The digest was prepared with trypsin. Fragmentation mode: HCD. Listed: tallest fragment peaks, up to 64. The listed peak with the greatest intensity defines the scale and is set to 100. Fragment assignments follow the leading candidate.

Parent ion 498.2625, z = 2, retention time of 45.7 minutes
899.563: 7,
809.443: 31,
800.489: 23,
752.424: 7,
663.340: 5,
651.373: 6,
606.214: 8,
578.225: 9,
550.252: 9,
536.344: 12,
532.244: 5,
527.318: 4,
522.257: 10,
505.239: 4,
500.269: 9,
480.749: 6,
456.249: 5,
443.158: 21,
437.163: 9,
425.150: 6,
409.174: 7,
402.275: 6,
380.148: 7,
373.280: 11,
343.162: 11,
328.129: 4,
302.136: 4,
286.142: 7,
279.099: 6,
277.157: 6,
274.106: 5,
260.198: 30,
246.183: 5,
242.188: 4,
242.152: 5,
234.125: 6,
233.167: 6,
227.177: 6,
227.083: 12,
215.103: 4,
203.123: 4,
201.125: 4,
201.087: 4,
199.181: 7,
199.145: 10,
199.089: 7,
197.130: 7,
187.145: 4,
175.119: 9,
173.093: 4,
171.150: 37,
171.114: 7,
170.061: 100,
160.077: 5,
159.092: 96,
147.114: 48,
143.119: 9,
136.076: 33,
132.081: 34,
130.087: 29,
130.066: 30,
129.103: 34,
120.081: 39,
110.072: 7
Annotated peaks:
ion	m/z
y(1)+ +K	147.114
y(2)+ +L	260.198
y(3)+ +L	373.280
y(4)+ +Y	536.344
y(5)+ +D	651.373
y(6)+ +T	752.424
y(7)+ +G	809.443
y(1)-H2O+	129.103
y(1)-NH3+	130.087
y(2)-H2O+	242.188
int. GTD	274.106
int. TDY	380.148
imm(Y)	136.076
imm(W)	159.092
Ranking:
1. WGTDYLLK, very high
Mods: none; Formula: C48H70N10O13; Precursor mass error: -1.9 ppm; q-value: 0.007